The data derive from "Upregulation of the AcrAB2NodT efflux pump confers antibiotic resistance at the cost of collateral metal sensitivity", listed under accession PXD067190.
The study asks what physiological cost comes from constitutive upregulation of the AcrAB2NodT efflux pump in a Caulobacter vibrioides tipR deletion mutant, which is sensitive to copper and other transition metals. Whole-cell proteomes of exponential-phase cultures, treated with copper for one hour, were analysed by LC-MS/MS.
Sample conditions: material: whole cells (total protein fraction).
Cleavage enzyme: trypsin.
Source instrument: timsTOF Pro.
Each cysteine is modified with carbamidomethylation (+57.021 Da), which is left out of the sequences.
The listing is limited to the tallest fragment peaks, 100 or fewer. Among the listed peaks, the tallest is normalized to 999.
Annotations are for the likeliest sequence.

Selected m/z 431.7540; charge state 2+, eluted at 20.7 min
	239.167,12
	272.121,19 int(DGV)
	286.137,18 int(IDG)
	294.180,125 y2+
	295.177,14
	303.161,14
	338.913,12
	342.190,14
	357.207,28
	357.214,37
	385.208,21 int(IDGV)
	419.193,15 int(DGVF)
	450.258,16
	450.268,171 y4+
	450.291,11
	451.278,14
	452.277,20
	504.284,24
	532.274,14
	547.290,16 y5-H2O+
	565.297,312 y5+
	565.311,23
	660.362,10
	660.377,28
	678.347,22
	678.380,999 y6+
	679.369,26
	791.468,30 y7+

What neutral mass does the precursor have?
Applying (m/z − 1.00728) × 2 yields 861.493 Da.

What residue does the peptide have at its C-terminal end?
K, lysine.

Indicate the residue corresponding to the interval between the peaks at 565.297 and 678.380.
The peaks are 113.083 apart, matching leucine or isoleucine (L/I) with residue mass 113.084.

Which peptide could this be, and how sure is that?
- AIIDGVFK | 0.99